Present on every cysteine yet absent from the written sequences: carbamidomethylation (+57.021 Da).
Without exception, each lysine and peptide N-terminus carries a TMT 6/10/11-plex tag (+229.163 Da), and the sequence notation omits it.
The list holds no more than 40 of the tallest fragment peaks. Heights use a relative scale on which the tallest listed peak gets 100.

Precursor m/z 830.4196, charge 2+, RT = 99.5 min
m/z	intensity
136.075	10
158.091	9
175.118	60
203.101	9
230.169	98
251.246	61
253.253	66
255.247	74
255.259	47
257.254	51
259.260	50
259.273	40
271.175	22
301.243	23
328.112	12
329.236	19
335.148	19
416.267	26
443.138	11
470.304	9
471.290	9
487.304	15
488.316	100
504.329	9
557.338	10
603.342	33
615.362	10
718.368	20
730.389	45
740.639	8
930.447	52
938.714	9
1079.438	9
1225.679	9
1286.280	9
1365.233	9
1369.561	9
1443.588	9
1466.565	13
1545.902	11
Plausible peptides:
1. VSAQDPDDN[+0.9840]SILR - 0.99
Modified residues: deamidation on N9
Chemical formula: C66[13C]4H115N18[15N]O27
Calculated monoisotopic mass: 1658.8314 Da
Share of listed intensity explained: 51%
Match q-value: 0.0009
From protein: cellulase (MGAL_10B058072, A0A8B6CAT4)
Protein's organism: Mytilus galloprovincialis
Assigned peaks: y4 = 488.32, intact tag = 230.17, y1 = 175.12, y8 = 930.45, b5 = 730.39, y5 = 603.34, b2 = 416.27, a1 = 301.24, y2-NH3 = 271.18, y6 = 718.37, b1 = 329.24, b3 = 487.30, internal-DPD = 328.11, internal-DPDD = 443.14, b4 = 615.36, y1-NH3 = 158.09, y4-H2O = 470.30, y4-NH3 = 471.29

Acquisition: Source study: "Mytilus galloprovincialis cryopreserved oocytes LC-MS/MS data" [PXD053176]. The sample under study is from Mytilus galloprovincialis. Recorded for this sample: material: oocytes; multiplexed conditions: seawater control, DMSO 1.5 M, ethylene glycol 1.5 M, each cryoprotectant with flash freezing or monitored slow freezing; fraction: 1. The protease used was trypsin. Instrument: LTQ Orbitrap Elite.